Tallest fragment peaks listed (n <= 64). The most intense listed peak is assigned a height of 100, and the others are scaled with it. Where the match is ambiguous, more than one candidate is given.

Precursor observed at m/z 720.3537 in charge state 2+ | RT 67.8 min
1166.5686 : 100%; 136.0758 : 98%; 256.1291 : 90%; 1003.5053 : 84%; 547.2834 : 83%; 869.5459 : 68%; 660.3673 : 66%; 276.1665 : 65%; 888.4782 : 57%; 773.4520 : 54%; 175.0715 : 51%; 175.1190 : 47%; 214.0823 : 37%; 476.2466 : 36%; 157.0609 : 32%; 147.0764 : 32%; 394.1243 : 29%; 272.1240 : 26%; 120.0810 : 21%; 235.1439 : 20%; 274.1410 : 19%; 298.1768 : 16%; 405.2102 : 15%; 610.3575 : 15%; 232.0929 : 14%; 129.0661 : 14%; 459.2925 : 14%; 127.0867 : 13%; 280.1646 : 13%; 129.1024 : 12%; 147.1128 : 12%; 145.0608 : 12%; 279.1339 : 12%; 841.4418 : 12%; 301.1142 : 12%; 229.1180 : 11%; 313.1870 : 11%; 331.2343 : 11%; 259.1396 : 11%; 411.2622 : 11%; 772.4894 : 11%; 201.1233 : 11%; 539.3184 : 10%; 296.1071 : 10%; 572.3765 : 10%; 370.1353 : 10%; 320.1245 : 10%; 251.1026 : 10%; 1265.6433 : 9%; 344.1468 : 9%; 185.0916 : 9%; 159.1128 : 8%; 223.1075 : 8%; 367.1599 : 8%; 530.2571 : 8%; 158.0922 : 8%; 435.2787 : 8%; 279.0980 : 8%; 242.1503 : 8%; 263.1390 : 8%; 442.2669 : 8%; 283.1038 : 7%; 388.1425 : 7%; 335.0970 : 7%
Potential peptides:
- SSVYDDLLAAETR, 99%
Precursor error: -0.8 ppm
Matched intensity: 70%
Backbone bonds with an ion: 11 of 12
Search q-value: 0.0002
Fragment ions:
Y immonium	136.0758
a2	147.0764
b2-18	157.0609
y1-17	158.0922
b2	175.0715
y1	175.1190
internal-DL-28	201.1233
internal-DL	229.1180
internal-VY-28	235.1439
internal-YD-28	251.1026
b3-18	256.1291
y2-17	259.1396
internal-VY	263.1390
internal-AAE	272.1240
b3	274.1410
y2	276.1665
internal-YD	279.0980
internal-DDL	344.1468
internal-YDD	394.1243
y3	405.2102
y4	476.2466
y5-17	530.2571
y5	547.2834
y6	660.3673
y7	773.4520
y8	888.4782
y9	1003.5053
y10	1166.5686
y11	1265.6433

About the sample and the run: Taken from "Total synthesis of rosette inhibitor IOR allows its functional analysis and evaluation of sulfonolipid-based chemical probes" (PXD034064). Photoaffinity probe (7.5 µM) labelling with UV crosslinking, then click chemistry to biotin-TAMRA. Streptavidin enrichment with on-bead trypsin/Lys-C digestion, or in-gel digestion. Nano-LC on a 50 cm C18 column, DDA on Q Exactive Plus/HF. Protein digestion was performed with trypsin.